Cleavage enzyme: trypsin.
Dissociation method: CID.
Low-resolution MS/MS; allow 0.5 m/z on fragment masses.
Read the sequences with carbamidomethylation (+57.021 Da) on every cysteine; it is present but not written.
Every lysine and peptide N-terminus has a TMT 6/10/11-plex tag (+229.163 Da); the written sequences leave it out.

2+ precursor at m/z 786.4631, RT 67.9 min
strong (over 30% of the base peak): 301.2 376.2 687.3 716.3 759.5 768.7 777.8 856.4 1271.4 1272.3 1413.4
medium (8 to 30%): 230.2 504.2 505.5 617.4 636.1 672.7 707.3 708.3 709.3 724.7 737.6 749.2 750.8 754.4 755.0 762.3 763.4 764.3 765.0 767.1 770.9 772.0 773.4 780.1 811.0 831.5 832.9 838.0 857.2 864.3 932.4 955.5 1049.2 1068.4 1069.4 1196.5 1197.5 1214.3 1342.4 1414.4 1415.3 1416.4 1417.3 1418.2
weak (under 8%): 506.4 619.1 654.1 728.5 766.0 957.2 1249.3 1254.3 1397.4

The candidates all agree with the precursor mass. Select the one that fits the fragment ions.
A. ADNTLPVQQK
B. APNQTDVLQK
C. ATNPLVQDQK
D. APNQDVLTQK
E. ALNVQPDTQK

B: APNQTDVLQK. Totals of matched b and y ions: 7 for A, 13 for B, 8 for C, 9 for D and 8 for E.

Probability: 99%
Identified fragments: 376.2 is y1; 504.2 is y2; 617.4 is y3; 716.3 is y4; 831.5 is y5; 932.4 is y6; 1271.4 is y9; 301.2 is b1; 856.4 is b6; 955.5 is b7; 1068.4 is b8; 1196.5 is b9; 777.8 is p-H2O++; 857.2 is b6 iso1; 1197.5 is b9 iso1; 1272.3 is y9 iso1